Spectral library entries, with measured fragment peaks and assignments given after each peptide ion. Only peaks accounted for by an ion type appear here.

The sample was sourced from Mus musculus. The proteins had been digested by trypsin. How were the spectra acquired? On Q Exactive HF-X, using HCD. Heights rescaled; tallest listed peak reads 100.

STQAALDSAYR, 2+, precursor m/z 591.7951
101.072 71 imm(Q)
136.076 16 imm(Y)
161.092 25 a2
171.077 38 b2-H2O
175.119 34 y1
189.088 27 b2
299.136 31 b3-H2O
317.147 23 b3
388.184 25 b4
488.748 51 y9-H2O 2+
496.253 56 y4
611.278 66 y5
724.363 75 y6
795.401 100 y7
866.437 98 y8
977.471 16 y9-NH3
994.501 24 y9
How sure: 90%

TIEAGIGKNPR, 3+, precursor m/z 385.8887
175.119 18 y1
187.145 100 a2
215.139 14 b2
258.109 8 int. EAG
272.172 9 y2
286.170 6 y5 2+
342.709 4 y6 2+
371.225 19 y7 2+
406.739 18 y8 2+
462.257 37 y9-H2O 2+
471.262 28 y9 2+
514.307 7 y4
527.807 5 y10 2+
571.331 44 y5
684.415 4 y6
741.439 13 y7
How sure: 99%